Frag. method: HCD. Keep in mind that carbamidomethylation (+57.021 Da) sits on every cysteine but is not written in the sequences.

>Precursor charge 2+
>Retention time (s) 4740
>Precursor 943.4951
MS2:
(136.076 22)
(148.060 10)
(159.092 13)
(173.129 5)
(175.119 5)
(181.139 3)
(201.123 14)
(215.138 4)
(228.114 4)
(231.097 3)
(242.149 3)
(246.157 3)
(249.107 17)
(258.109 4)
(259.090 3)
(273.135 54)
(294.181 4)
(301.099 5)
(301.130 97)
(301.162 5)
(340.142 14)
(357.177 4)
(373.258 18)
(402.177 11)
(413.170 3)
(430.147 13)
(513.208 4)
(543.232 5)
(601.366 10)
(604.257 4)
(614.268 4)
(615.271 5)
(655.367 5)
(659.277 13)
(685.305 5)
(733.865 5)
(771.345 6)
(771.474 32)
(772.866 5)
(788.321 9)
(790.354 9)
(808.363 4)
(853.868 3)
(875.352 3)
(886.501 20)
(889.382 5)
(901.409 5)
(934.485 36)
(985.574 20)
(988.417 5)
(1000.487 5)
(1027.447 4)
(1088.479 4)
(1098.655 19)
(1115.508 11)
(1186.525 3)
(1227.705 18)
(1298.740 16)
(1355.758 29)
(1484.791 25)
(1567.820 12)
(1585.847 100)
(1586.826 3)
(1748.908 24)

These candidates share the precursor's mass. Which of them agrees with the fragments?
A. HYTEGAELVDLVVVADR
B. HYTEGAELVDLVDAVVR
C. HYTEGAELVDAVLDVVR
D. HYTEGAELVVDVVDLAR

C, HYTEGAELVDAVLDVVR.

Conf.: 0.90
Fragment ions: {"175.119": "y1+ +R", "373.258": "y3+ +VV", "601.366": "y5+ +LD", "771.474": "y7+ +AV", "886.501": "y8+ +D", "985.574": "y9+ +V", "1098.655": "y10+ +L", "1227.705": "y11+ +E", "1298.740": "y12+ +A", "1355.758": "y13+ +G", "1484.791": "y14+ +E", "1585.847": "y15+ +T", "1748.908": "y16+ +Y", "301.130": "b2+ +HY", "402.177": "b3+ +T", "659.277": "b6+ +EGA", "788.321": "b7+ +E", "901.409": "b8+ +L", "1000.487": "b9+ +V", "1115.508": "b10+ +D", "1186.525": "b11+ +A", "1567.820": "y15-H2O+", "513.208": "b4-H2O+", "273.135": "a2+", "934.485": "precursor-H2O++", "231.097": "internal TE", "258.109": "internal EGA", "136.076": "imm. Y"}